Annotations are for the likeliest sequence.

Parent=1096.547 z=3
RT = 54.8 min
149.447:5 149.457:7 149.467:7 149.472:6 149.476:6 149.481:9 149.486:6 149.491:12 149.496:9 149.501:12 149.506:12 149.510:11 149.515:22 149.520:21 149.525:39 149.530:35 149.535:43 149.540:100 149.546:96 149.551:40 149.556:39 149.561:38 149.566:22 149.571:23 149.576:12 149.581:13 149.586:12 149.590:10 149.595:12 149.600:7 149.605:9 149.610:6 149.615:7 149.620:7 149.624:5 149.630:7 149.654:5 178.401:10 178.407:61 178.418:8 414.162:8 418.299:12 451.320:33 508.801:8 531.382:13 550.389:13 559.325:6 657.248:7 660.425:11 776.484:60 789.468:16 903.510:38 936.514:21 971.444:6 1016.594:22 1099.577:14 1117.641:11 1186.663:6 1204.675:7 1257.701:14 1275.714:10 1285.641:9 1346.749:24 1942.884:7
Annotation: {"414.162": "PSND internal", "418.299": "b_1", "451.320": "y_1", "531.382": "b_2", "550.389": "y_2", "657.248": "PSNDQD internal", "660.425": "b_3", "776.484": "y_4", "789.468": "b_4", "903.510": "b_5", "936.514": "y_5", "971.444": "y_14(2+)", "1016.594": "b_6", "1099.577": "y_6", "1117.641": "b_7", "1186.663": "b_8-H2O", "1204.675": "b_8", "1257.701": "b_9-H2O", "1275.714": "b_9", "1285.641": "y_8", "1346.749": "b_10"}
ID: (+304.21)-IIEENITSAAPSNDQDGEYC(+57.02)PEVK(+304.21)
How sure: almost certain, 99%
Calculated monoisotopic mass: 3286.6160 Da; Intensity explained: 30%; Cleavages seen: 16 of 23; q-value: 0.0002; Order not fixed by the main ion series: P11-D16, G17-E18, P21-E22

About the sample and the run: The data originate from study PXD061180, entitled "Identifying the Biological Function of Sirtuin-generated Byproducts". The sample material stems from Homo sapiens. The proteins were cleaved with trypsin. Instrument and fragmentation method: Orbitrap Fusion Lumos, HCD.